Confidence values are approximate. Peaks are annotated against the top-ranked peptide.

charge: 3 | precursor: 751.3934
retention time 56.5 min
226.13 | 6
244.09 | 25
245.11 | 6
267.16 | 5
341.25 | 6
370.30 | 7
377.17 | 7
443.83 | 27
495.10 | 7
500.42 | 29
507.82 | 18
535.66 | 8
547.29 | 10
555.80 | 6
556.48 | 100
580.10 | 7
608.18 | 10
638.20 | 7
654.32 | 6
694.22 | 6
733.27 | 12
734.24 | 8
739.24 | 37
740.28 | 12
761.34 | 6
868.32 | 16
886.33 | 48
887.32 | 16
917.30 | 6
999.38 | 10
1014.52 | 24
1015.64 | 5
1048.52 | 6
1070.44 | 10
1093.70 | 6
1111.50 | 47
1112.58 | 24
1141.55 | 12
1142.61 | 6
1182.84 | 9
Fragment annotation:
m/z 244.09: y(2) +PK
m/z 761.34: y(7)
m/z 917.30: y(9) +GV
m/z 1014.52: y(10) +P
m/z 507.82: y(10)(2+)
m/z 1111.50: y(11) +P
m/z 556.48: y(11)(2+)
m/z 267.16: b(2) +HE
m/z 495.10: b(4) +ID
m/z 608.18: b(5) +I
m/z 739.24: b(6) +M
m/z 370.30: b(6)(2+)
m/z 886.33: b(7) +F
m/z 443.83: b(7)(2+)
m/z 999.38: b(8) +L
m/z 500.42: b(8)(2+)
m/z 1070.44: b(9) +A
m/z 535.66: b(9)(2+)
m/z 1141.55: b(10) +A
m/z 226.13: y(2)-18
m/z 547.29: y(11)-18(2+)
m/z 868.32: b(7)-18
m/z 740.28: b(6) iso1
m/z 887.32: b(7) iso1
m/z 1015.64: y(10) iso1
m/z 1112.58: y(11) iso1
m/z 1142.61: b(10) iso1
Best match: HEIDIMFLAAPPGVSSELTPK - 99%
Formula: C102H162N24O31S | Theoretical neutral mass: 2251.1559 Da | Precursor mass error: +1.1 ppm | Bonds covered: 12 of 20 | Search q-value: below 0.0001 | Source protein: N-acetyl-gamma-glutamyl-phosphate reductase (argC, P23715) | Location: 66-86 | Precursor neutral mass: 2251.158 Da

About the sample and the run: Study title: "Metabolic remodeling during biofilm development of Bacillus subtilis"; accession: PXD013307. Species: Bacillus subtilis subsp. subtilis NCIB 3610 = ATCC 6051 = DSM 10. Sample conditions: strain: NCIB 3610; material: pellicle biofilm cells; time: 32 h. For digestion, trypsin was used. Fragmentation type: HCD. The fragment scans are low resolution (about ±0.5 m/z).